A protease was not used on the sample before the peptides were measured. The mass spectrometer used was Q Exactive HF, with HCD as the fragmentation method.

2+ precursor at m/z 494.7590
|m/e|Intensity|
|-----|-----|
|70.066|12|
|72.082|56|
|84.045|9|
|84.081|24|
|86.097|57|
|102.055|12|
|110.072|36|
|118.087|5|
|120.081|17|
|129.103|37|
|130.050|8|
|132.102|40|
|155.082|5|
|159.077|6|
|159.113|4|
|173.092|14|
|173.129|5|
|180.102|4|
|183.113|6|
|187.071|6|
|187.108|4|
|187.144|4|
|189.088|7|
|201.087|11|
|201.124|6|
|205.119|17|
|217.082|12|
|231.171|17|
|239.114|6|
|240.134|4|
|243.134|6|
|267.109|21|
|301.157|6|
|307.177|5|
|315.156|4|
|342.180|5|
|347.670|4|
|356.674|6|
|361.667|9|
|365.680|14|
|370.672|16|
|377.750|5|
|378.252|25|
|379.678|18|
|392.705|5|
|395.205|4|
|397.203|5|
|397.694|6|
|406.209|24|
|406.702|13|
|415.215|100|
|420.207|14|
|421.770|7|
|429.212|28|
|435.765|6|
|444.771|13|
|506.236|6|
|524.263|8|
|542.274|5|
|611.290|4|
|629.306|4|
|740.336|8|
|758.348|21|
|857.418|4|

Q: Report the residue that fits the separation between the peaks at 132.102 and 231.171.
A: The residue mass of valine (V) is 99.068, which matches the gap of 99.069.

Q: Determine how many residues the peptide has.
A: Peptide length = 8 residues.

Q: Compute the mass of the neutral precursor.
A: 987.503 Da [(m/z − 1.00728) × 2].

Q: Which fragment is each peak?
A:
| m/z | ion |
|---|---|
| 132.102 | y1+ |
| 231.171 | y2+ |
| 267.109 | b2+ |
| 395.205 | b3+ |
| 542.274 | b4+ |
| 629.306 | b5+ |
| 315.156 | b5++ |
| 758.348 | b6+ |
| 379.678 | b6++ |
| 857.418 | b7+ |
| 429.212 | b7++ |
| 524.263 | b4-H2O+ |
| 611.290 | b5-H2O+ |
| 740.336 | b6-H2O+ |
| 370.672 | b6-H2O++ |
| 420.207 | b7-H2O++ |
| 239.114 | a2+ |
| 189.088 | int SE-CO |
| 217.082 | int SE |
| 72.082 | Imm-V |
| 84.045 | Imm-E-H2O |
| 84.081 | Imm-K-NH3 |
| 86.097 | Imm-L/I |
| 102.055 | Imm-E |
| 110.072 | Imm-H |
| 120.081 | Imm-F |

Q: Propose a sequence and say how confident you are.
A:
* HEKFSEVL [99%]

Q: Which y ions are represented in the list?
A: y1 and y2.